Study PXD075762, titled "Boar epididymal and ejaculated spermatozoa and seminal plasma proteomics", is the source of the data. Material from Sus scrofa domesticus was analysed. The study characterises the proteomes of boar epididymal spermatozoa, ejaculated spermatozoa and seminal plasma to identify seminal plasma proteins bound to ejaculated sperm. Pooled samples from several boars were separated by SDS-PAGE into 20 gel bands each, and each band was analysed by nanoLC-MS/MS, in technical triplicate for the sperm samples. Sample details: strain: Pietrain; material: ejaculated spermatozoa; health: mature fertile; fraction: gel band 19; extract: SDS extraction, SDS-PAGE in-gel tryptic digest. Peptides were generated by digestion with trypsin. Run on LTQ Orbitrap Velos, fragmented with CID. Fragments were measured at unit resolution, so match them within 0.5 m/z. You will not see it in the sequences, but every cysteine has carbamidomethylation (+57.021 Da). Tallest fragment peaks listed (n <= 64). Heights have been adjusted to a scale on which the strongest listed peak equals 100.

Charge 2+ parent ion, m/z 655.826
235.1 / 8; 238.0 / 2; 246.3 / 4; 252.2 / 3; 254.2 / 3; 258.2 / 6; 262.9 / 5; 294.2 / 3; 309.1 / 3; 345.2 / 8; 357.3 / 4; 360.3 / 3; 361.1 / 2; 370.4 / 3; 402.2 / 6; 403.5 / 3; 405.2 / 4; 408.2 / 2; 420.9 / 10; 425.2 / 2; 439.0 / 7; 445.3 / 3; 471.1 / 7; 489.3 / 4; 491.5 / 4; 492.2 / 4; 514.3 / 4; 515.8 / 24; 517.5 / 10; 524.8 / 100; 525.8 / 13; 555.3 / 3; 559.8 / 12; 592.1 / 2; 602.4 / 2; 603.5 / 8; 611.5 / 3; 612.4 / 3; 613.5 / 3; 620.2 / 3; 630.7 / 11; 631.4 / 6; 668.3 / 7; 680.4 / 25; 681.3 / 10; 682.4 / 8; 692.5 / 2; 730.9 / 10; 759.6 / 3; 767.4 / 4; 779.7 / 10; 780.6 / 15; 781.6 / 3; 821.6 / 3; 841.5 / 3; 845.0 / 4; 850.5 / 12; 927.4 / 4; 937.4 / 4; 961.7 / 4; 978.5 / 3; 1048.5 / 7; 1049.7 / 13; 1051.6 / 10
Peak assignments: 402.2: y3; 517.5: y4; 680.4: y5; 850.5: y7; 1048.5: y9; 524.8: y9^2; 360.3: b3; 631.4: b6; 514.3: b5-H2O; 235.1: a2; 681.3: y5 iso1
Peptide call: FN[Deamidated]PTAVYDNLR (prob. 85%); alternatively anything else (prob. 15%)
Modified residues: deamidation on N2
Theoretical neutral mass: 1309.6303 Da
Bonds covered: 6 of 10
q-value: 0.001
Taxon: Sus scrofa
Measured neutral mass: 1309.637 Da
Order not fixed by the main ion series: F1-N2, A5-V6, N9-R11